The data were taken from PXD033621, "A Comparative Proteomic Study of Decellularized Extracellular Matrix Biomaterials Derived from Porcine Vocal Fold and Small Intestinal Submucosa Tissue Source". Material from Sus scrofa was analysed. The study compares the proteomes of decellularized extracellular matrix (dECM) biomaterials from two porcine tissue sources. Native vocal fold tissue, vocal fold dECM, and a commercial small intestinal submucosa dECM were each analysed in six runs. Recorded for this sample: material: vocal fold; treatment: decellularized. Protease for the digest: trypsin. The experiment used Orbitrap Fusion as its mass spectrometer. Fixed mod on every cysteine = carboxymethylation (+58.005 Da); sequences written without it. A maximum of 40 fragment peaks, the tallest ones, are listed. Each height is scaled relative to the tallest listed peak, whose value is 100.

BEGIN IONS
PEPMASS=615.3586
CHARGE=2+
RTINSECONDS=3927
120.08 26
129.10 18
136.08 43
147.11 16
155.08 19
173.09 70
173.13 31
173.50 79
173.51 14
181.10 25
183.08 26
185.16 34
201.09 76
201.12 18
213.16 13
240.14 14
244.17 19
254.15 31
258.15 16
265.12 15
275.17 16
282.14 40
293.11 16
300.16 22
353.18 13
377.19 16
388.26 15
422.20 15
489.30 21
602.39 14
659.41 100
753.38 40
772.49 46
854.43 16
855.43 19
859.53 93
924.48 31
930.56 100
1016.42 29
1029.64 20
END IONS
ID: EAVASLGLTLQK
Confidence: 0.99
Modifications: none
Chemical formula: C54H96N14O18
Calculated mass: 1228.7027 Da
Share of listed intensity explained: 60%
Protein match: Sad1 and UNC84 domain containing 2 (SUN2, A0A8W4FNM2)
Residues: 540-551
Measured neutral mass: 1228.703 Da
Residues whose order the peaks leave open: E1-A2
Labelled peaks: 147.11 = y1; 275.17 = y2; 388.26 = y3; 489.30 = y4; 602.39 = y5; 659.41 = y6; 772.49 = y7; 859.53 = y8; 930.56 = y9; 1029.64 = y10; 201.09 = b2; 300.16 = b3; 129.10 = y1-H2O; 258.15 = y2-NH3; 183.08 = b2-H2O; 282.14 = b3-H2O; 353.18 = b4-H2O; 173.09 = a2; 173.13 = SL-CO internal; 201.12 = SL internal